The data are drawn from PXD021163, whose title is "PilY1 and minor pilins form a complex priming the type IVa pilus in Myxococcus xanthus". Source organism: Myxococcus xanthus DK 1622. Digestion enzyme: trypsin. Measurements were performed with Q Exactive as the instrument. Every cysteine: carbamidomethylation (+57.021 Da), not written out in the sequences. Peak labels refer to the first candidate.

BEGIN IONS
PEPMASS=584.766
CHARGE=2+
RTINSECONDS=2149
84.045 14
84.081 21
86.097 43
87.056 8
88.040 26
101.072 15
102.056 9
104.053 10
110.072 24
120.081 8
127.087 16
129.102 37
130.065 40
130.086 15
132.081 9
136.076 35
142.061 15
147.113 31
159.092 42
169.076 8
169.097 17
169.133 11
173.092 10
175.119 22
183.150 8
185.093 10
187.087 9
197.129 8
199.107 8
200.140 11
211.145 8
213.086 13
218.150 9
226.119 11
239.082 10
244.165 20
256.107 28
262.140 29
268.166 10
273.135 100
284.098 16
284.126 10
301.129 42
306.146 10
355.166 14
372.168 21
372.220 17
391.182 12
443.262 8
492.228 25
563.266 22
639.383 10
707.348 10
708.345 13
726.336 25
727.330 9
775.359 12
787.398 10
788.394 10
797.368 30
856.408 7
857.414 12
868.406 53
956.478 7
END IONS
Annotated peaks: 147.113 is y1; 262.140 is y2; 391.182 is y3; 492.228 is y4; 563.266 is y5; 726.336 is y6; 797.368 is y7; 868.406 is y8; 301.129 is b2; 372.168 is b3; 129.102 is y1-18; 130.086 is y1-17; 87.056 is a1; 273.135 is a2; 173.092 is internal AT; 306.146 is internal AAY; 84.045 is immonium E-18; 84.081 is immonium K-17; 88.040 is immonium D; 102.056 is immonium E; 136.076 is immonium Y; 159.092 is immonium W
Top candidate: NWAAYATEDK
Certainty: 99%
Not ruled out: none close
Theoretical neutral mass: 1167.5197 Da
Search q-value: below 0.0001
From protein: Peptidase, M3 (Thimet oligopeptidase) family (MXAN_5836, Q1D050)
Location: 293-302
Organism: Myxococcus xanthus
Neutral mass: 1167.517 Da
Order not shown by the fragments: N1-W2